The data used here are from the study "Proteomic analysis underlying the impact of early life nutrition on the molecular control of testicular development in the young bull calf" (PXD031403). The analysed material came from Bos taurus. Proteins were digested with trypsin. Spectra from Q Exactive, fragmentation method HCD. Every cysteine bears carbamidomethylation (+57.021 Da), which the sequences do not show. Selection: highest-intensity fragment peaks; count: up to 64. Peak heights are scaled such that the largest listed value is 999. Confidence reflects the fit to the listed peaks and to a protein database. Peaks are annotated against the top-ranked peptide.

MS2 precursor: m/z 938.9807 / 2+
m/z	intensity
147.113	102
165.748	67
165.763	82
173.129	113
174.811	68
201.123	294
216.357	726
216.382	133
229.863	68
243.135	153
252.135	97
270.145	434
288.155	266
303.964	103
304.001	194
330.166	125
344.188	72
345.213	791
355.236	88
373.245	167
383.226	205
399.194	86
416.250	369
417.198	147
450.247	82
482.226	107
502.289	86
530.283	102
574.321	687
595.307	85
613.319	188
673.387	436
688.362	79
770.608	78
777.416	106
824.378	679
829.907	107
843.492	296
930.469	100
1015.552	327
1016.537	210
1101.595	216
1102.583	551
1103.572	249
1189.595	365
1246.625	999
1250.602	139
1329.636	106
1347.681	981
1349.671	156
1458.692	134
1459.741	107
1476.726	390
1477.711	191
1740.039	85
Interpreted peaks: y1 at 147.113, a2 at 173.129, b2 at 201.123, LE internal at 243.135, b3-H2O at 270.145, b3 at 288.155, SLE internal at 330.166, y3 at 345.213, b4-H2O at 383.226, y4 at 416.250, SSLE internal at 417.198, a5 at 502.289, b5 at 530.283, y6 at 574.321, y13++ at 595.307, b6-H2O at 613.319, y7 at 673.387, b7 at 688.362, y18-H2O++ at 829.907, y9 at 843.492, p-NH3++ at 930.469, y11 at 1015.552, y12 at 1102.583, y13 at 1189.595, y14 at 1246.625, y15 at 1347.681, y16-H2O at 1458.692, y16 at 1476.726
Interpretation: LSSLETGSSGDGIVGTAPTK
Confidence: confident, 99%
Not ruled out: none close
Monoisotopic mass: 1875.9426 Da
Protein: E2F associated phosphoprotein (EAPP, F6Q1C1)
Residues whose order the peaks leave open: L1-S2, G10-D11, G12-I13, G15-T16, P18-T19